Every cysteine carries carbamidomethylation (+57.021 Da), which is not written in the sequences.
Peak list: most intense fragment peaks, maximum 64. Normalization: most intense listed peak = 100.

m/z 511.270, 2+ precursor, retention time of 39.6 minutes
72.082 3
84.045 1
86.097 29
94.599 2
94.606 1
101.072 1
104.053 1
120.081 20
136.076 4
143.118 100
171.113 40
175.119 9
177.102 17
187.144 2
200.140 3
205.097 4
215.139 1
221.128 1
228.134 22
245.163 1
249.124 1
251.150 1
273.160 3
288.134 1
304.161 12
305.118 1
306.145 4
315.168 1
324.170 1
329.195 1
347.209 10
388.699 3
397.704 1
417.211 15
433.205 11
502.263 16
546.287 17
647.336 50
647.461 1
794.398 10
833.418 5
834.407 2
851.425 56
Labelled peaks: imm. E-H2O (84.05), imm. L/I (86.10), imm. F (120.08), a2 (143.12), b2 (171.11), y1 (175.12), int(GF-CO) (177.10), int(TL-CO) (187.14), a3 (200.14), int(GF) (205.10), int(TL) (215.14), int(FT-CO) (221.13), b3 (228.13), int(FT) (249.12), int(GFT-H2O) (288.13), y2 (304.16), int(GFT) (306.15), y5-H2O 2+ (315.17), y5 2+ (324.17), y6-H2O 2+ (388.70), y6 2+ (397.70), y7-H2O 2+ (417.21), y3 (433.21), p-H2O 2+ (502.26), y4 (546.29), y5 (647.34), y6 (794.40), y7-H2O (833.42), y7 (851.43)
Best match: GLGFTLEER (near certain)
PTMs: none | Explained intensity: 93% | Bonds covered: 7 of 8 | From protein: Malic enzyme (PSYICH_LOCUS2611, A0A9P0CCI7) | Order not shown by the fragments: G1-L2

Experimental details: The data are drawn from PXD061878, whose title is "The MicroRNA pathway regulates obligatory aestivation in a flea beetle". Sample species: Psylliodes chrysocephalus. Experimental condition: material: whole body, adult females (pool of 4). The proteins were cleaved with trypsin. The measurements used Q Exactive as the mass spectrometer and HCD for fragmentation.